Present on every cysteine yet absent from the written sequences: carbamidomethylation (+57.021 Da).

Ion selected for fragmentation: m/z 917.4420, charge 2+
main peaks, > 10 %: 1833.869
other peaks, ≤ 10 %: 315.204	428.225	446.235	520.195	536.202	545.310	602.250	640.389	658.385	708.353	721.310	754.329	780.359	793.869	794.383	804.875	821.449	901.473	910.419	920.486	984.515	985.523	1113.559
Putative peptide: FTGDDGKEYYLVNGQK - strong, 90%
Modifications: none
Error: +6.2 ppm
Matched intensity: 88%
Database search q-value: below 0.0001
From protein: Acyl-CoA dehydrogenase (CCNA_01368, A0A0H3C7R5)
Position in protein: 147-162
Taxon: Caulobacter vibrioides
Precursor neutral mass: 1832.869 Da
Order taken from the database: F1-D5, G6-K7, N13-G14, Q15-K16
Fragment matches: 446.24 y4, 545.31 y5, 658.39 y6, 821.45 y7, 984.52 y8, 1113.56 y9, 536.20 b5, 721.31 b7, 780.36 b14^2+, 428.23 y4-H2O, 1833.87 p

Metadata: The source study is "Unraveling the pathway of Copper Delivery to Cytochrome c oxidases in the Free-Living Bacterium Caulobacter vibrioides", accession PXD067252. Species of origin: Caulobacter vibrioides NA1000. Conditions of this sample: strain: NA1000; material: whole cells. The digest was prepared with trypsin. The mass spectrometer used for acquisition was timsTOF Pro.